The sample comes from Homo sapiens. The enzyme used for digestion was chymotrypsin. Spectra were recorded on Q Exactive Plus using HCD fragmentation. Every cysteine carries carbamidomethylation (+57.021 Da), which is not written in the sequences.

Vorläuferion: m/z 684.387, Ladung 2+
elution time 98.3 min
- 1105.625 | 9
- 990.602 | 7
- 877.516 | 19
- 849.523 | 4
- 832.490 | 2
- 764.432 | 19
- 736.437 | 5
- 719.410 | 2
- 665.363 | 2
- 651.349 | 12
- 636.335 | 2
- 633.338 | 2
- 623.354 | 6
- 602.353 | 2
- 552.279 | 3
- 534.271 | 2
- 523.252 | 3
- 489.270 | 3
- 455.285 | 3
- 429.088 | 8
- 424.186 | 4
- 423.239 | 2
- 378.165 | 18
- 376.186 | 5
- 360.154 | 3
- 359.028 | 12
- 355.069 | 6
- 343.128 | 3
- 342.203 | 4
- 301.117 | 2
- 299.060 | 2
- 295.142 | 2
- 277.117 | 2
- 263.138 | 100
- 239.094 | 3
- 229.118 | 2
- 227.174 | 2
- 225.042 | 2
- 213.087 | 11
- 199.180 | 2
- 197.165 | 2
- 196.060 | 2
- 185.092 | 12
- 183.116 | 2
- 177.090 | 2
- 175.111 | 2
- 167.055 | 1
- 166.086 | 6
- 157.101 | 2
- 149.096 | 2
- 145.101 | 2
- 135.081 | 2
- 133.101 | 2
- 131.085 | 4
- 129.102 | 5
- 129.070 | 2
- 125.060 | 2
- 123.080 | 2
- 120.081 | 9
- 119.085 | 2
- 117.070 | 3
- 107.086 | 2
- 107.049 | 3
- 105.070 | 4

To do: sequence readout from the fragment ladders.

At charge 2+, a precursor m/z of 684.387 gives a neutral mass of 1366.759 Da.

y ions read from the C-terminal end; the starting point is water plus a proton (19.018):
y1 166.086: +147.068 = F
y2 263.138: +97.052 = P
y3 378.165: +115.027 = D
From the end of the y ladder to the whole peptide (MH+): 989.60 = an unassigned stretch

b series | from N-terminus | start H+ (1.007):
b? 423.239: +422.232 = an unassigned stretch
b? 552.279: +129.040 = E
b? 651.349: +99.070 = V
b? 764.432: +113.083 = L/I
b? 877.516: +113.084 = L/I
b? 990.602: +113.086 = L/I
b? 1105.625: +115.023 = D
Spacing between the final b ion and MH+ minus water: 244.13 = possibly F + P, or L/I + M (order not shown)

Combined: [422.232 Da]EVLLLDPF. These steps give only the mass of each gap. I and L are not distinguished.

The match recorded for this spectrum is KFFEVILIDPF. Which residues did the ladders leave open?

422.232 Da is KFF, whose residues add up to 422.232.
The peptide's calculated mass is 1366.754 Da.

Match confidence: 90%
Peak assignments:
120.081: imm(F)
166.086: y1
185.092: internal DP-CO
199.180: internal IL-CO
213.087: internal DP
227.174: internal IL
229.118: internal EV
263.138: y2
277.117: internal FE
295.142: internal FF
342.203: internal EVI
360.154: y3-H2O
376.186: internal FEV
378.165: y3
423.239: b3
424.186: internal FFE
455.285: internal EVIL
489.270: internal FEVI
523.252: internal FFEV
534.271: b4-H2O
552.279: b4
623.354: a5
633.338: b5-H2O
651.349: b5
736.437: a6
764.432: b6
849.523: a7
877.516: b7
990.602: b8
1105.625: b9